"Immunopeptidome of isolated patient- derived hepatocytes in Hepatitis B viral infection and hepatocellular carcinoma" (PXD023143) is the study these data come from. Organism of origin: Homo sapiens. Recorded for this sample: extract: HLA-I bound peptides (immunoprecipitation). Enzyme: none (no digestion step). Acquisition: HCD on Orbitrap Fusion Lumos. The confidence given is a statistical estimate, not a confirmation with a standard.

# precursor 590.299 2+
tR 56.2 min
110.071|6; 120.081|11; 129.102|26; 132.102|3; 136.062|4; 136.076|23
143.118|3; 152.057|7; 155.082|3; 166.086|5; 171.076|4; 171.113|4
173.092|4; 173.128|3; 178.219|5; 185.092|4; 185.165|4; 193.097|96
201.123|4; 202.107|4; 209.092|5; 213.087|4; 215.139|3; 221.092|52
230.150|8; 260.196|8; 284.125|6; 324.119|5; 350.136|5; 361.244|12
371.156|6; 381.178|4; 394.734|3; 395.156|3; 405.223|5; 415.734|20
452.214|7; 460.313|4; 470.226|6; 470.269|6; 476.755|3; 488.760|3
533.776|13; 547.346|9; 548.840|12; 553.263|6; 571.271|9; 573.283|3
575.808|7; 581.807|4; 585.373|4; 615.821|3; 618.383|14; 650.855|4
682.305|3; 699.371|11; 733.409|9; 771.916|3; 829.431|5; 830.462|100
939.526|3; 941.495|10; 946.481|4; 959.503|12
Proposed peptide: GYEPDASVTKL
Posterior probability: 99%
Alternative assignments: none found
Calculated mass: 1178.5819 Da | Organism: Homo sapiens | Measured neutral mass: 1178.583 Da | Residues the ladder does not order: G1-Y2
Fragment matches: y1 at 132.102, immonium Y at 136.076, internal-VT-CO at 173.128, internal-PD-CO at 185.092, a2 at 193.097, internal-VT at 201.123, internal-PD at 213.087, b2 at 221.092, internal-TK at 230.150, y2 at 260.196, internal-PDA at 284.125, b3 at 350.136, y3 at 361.244, internal-PDAS at 371.156, y8 2+ at 415.734, y4 at 460.313, internal-PDASV at 470.226, y5 at 547.346, internal-PDASVT at 571.271, y6 at 618.383, y7 at 733.409, y8 at 830.462, y9-H2O at 941.495, y9 at 959.503